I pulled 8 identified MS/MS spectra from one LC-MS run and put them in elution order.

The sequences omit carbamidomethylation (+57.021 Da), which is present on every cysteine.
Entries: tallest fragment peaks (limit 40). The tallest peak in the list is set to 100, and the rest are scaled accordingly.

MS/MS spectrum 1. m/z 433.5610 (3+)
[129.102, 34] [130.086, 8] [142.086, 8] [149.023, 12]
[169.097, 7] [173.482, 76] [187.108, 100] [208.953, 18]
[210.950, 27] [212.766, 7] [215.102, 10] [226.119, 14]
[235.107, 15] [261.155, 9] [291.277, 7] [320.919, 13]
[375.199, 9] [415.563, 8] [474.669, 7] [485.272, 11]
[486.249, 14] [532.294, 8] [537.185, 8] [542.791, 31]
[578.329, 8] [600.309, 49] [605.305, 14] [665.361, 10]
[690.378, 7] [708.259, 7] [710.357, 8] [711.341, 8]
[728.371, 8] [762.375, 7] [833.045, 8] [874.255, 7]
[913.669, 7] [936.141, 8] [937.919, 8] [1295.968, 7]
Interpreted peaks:
  261.16 y2 +NK
  375.20 y3 +N
  600.31 y5 +PQ
  728.37 y6 +Q
  486.25 y8++ +DK
  542.79 y9++ +L
  215.10 b2 +DV
  129.10 y1-H2O
  130.09 y1-NH3
  711.34 y6-NH3
  187.11 a2
  485.27 LDKQ internal
Best candidate: DVLDKQPQNNK (prob. 0.99)
Modified residues: none | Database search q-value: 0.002 | Source protein: Uncharacterized protein (CHLRE_17g717750v5, A8JIF2) | Taxon: Chlamydomonas reinhardtii | Observed mass: 1297.661 Da

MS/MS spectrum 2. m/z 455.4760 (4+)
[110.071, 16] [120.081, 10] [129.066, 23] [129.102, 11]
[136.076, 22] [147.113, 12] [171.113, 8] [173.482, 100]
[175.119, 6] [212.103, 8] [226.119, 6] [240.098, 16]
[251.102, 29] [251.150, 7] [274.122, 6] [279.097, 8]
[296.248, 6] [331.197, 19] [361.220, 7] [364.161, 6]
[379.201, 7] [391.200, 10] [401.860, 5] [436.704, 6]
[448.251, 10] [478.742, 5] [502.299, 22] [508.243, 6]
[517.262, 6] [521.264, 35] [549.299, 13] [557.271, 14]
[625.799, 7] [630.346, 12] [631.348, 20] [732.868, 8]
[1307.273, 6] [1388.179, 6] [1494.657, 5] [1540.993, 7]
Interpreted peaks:
  147.11 y1 +K
  379.20 y3 +MT
  508.24 y4 +E
  557.27 y10++
  625.80 y11++ +H
  732.87 y13++ +TL
  521.26 y14+++ +P
  391.20 y14++++
  129.10 y1-H2O
  240.10 b2-H2O
  110.07 imm(H)
Best candidate: EQPTLHPQHGSVEMTK (prob. 0.90)
Modified residues: none | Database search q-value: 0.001 | Source protein: Uncharacterized protein (CHLRE_02g086600v5, A8I8N5) | Taxon: Chlamydomonas reinhardtii | Observed mass: 1817.875 Da

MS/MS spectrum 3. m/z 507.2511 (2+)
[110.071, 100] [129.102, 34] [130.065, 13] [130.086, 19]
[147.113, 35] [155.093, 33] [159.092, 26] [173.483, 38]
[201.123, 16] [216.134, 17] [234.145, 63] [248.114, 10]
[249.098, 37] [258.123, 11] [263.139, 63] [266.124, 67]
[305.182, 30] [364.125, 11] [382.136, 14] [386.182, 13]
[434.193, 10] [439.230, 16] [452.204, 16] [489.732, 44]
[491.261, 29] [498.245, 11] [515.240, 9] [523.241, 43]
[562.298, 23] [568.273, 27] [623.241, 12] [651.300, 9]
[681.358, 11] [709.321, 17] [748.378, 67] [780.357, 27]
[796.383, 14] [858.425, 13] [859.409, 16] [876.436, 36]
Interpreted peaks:
  147.11 y1 +K
  234.15 y2 +S
  305.18 y3 +A
  491.26 y4 +W
  562.30 y5 +A
  748.38 y6 +W
  876.44 y7 +Q
  266.12 b2 +HQ
  452.20 b3 +W
  523.24 b4 +A
  709.32 b5 +W
  780.36 b6 +A
  129.10 y1-H2O
  130.09 y1-NH3
  216.13 y2-H2O
  858.43 y7-H2O
  859.41 y7-NH3
  248.11 b2-H2O
  249.10 b2-NH3
  498.25 parent-H2O++
  258.12 WA internal
  386.18 QWA internal
  515.24 WAWA internal
  110.07 imm(H)
  159.09 imm(W)
Best candidate: HQWAWASK (prob. 0.99)
Modified residues: none | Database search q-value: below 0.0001 | Observed mass: 1012.488 Da

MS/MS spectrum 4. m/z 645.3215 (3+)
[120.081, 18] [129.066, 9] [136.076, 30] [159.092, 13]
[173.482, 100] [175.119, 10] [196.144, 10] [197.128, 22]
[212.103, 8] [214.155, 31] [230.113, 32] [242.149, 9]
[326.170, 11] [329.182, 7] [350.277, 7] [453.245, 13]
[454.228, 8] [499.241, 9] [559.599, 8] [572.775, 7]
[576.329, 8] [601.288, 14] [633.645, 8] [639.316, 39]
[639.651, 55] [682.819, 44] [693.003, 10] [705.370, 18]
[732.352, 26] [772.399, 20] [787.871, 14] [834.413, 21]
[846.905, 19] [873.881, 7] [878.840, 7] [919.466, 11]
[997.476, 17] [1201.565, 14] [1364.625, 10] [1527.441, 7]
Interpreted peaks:
  576.33 y4
  705.37 y5 +E
  834.41 y6 +E
  997.48 y7 +Y
  499.24 y7++
  572.78 y8++ +F
  1201.57 y9 +G
  601.29 y9++
  1364.63 y10 +Y
  682.82 y10++
  732.35 y11++ +V
  846.91 y13++ +TQ
  242.15 b2 +QI
  787.87 y12-NH3++
  326.17 b3-NH3
  453.25 b4-H2O
  454.23 b4-NH3
  772.40 b7-H2O
  919.47 b8-H2O
  214.16 a2
  639.32 parent-H2O+++
  639.65 parent-NH3+++
  212.10 TQ-H2O internal
  230.11 TQ internal
  329.18 TQV internal
  120.08 imm(F)
  136.08 imm(Y)
Best candidate: QITQVYGFYEECLRK (prob. 0.99)
Modified residues: only the fixed ones | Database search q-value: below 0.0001 | Source protein: Serine/threonine-protein phosphatase (CHLRE_09g391023v5, A0A2K3DE67) | Taxon: Chlamydomonas reinhardtii | Observed mass: 1932.943 Da

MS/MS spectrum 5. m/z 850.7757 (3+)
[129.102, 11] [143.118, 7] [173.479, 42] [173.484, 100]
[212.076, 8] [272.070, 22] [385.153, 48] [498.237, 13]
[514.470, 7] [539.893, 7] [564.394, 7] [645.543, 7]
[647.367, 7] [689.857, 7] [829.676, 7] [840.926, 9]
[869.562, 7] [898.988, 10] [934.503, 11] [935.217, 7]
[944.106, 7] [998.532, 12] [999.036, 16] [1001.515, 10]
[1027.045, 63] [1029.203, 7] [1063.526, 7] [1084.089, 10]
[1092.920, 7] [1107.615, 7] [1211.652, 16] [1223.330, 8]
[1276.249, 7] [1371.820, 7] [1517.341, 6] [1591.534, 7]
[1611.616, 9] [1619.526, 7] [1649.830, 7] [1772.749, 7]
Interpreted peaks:
  1001.52 y9
  1211.65 y11 +PL
  898.99 y17++
  934.50 y18++ +A
  998.53 y20++ +GA
  1027.05 y21++ +G
  272.07 b2 +[Gln->pyro-Glu]-QC
  385.15 b3 +L
  498.24 b4 +I
  129.10 y1-H2O
  999.04 y20++ M+1
Best candidate: [Gln->pyro-Glu]-QCLIGGAAIDATGKPLPDETLEVAK (prob. 0.90)
Modified residues: cyclisation to pyroglutamate on the N-terminus | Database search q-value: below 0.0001 | Source protein: 3-isopropylmalate dehydrogenase (CHLRE_07g325400v5, A8I7N8) | Taxon: Chlamydomonas reinhardtii | Observed mass: 2549.305 Da

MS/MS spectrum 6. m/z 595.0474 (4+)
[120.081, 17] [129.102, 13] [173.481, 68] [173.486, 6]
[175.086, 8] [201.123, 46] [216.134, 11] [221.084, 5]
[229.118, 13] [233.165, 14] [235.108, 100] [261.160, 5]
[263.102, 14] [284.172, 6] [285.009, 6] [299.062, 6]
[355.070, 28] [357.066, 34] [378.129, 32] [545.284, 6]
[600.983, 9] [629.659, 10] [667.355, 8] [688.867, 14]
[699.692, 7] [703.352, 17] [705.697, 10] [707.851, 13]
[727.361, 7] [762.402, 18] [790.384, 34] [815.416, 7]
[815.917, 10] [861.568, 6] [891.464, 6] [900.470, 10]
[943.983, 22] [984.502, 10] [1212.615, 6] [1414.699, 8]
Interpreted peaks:
  284.17 y2 +HK
  545.28 y4 +NF
  703.35 y6 +GT
  790.38 y7 +S
  1414.70 y13
  707.85 y13++
  815.42 y15++ +SK
  900.47 y17++ +GL
  943.98 y18++ +S
  629.66 y18+++
  667.36 y19+++ +L
  705.70 y20+++ +D
  263.10 b2 +DF
  378.13 b3 +D
  129.10 y1-H2O
  891.46 y17-H2O++
  235.11 a2
  201.12 LS internal
  216.13 SK internal
  229.12 DL internal
  120.08 imm(F)
  815.92 y15++ M+1
Best candidate: DFDLSGLSKPLEGDLSGTNFHK (prob. 0.90)
Modified residues: none | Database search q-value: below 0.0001 | Source protein: Ysc84 actin-binding domain-containing protein (CHLRE_12g541600v5, A8IYW5) | Taxon: Chlamydomonas reinhardtii | Observed mass: 2376.160 Da

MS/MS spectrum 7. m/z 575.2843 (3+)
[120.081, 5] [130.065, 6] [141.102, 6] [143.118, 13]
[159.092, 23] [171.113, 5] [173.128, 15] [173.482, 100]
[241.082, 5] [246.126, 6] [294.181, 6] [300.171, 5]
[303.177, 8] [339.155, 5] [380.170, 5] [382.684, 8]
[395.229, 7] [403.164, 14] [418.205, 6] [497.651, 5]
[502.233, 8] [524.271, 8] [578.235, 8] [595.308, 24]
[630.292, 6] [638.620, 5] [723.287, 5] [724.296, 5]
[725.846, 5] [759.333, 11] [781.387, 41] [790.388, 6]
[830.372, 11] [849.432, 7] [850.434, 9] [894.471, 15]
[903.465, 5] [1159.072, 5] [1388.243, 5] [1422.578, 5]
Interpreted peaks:
  294.18 y2 +FK
  395.23 y3 +T
  524.27 y4 +E
  595.31 y5 +A
  781.39 y6 +W
  894.47 y7 +I
  403.16 b3 +CLE
  502.23 b4 +V
  630.29 b5 +Q
  759.33 b6 +E
  830.37 b7 +A
  382.68 y6-NH3++
  246.13 a2
  300.17 IW internal
  120.08 imm(F)
  159.09 imm(W)
Best candidate: CLEVQEAIWAETFK (prob. 0.99)
Modified residues: only the fixed ones | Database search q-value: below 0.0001 | Source protein: Fructose-bisphosphate aldolase 1, chloroplastic (ALDCHL, Q42690) | Taxon: Chlamydomonas reinhardtii | Observed mass: 1722.831 Da

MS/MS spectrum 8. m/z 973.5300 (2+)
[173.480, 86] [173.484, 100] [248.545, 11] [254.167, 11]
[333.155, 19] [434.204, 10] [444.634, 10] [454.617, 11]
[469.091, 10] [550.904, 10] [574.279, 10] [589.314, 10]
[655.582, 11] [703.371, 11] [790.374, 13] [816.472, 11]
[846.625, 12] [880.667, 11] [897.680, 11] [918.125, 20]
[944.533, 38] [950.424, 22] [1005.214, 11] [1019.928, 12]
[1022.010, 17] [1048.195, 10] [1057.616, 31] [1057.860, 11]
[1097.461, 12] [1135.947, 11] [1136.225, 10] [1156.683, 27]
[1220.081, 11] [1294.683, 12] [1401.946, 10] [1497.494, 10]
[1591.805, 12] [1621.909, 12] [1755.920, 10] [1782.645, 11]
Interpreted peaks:
  816.47 y7
  944.53 y9 +GA
  1057.62 y10 +I
  1156.68 y11 +V
  333.16 b3 +FGQ
  790.37 b7
Best candidate: FGQVTEQVIGATVAALWR (prob. 0.90)
Modified residues: none | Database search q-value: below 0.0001 | Source protein: fructose-bisphosphate aldolase (CHLRE_02g093450v5, A8I9H5) | Taxon: Chlamydomonas reinhardtii | Observed mass: 1945.045 Da

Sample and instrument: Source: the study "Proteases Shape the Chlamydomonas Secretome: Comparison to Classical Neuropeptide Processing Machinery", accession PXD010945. The sample originates from Chlamydomonas reinhardtii. Conditions of this sample: material: soluble secretome of mating gametes; extract: SDS-PAGE gel slice, tryptic digest. Protease for the digest: trypsin. Precursors were fragmented using HCD; instrument: Orbitrap Fusion.